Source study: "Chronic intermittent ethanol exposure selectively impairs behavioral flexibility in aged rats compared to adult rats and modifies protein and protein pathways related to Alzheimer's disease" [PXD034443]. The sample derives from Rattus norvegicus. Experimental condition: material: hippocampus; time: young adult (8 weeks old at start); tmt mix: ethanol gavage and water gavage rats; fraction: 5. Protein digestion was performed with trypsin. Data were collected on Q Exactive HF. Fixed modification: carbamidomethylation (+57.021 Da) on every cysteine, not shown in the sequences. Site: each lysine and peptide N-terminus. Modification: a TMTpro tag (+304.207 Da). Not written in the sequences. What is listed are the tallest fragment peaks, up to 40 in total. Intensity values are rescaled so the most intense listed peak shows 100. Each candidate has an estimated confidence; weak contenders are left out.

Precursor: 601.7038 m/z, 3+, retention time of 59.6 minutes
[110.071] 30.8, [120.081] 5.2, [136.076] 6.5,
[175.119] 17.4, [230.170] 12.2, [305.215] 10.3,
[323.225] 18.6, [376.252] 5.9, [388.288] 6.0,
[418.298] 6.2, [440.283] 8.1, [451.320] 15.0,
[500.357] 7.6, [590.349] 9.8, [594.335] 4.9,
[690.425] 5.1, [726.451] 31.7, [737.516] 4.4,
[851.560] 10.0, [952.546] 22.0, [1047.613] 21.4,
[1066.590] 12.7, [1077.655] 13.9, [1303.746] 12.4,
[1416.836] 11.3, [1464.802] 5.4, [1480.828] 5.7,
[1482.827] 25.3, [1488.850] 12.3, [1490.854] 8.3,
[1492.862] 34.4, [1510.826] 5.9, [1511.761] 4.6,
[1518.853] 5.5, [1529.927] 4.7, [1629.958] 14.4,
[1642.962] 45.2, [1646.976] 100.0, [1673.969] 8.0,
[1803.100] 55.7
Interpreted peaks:
- y1 +R, 175.12
- y4 +LLV, 500.36
- y6 +PE, 726.45
- y8 +PE, 952.55
- y9 +N, 1066.59
- b1 +K, 737.52
- b2 +N, 851.56
- b4 +PE, 1077.66
- b6 +PE, 1303.75
- b7 +L, 1416.84
- b8 +L, 1529.93
- prec, 1803.10
- whole tag, 305.22
Top candidate: KNPEPELLVR
Conf.: very strong, 99%
Alternative assignments: none
PTMs: only the fixed ones; Chemical formula: C69[13C]14H141N17[15N]4O22; Theoretical neutral mass: 1802.0911 Da; Matched intensity: 33%; Backbone bonds with an ion: 7 of 9; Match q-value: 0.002; Cleavage: one end was not made by the enzyme; Stretches of unproven order: P3-E4, P5-E6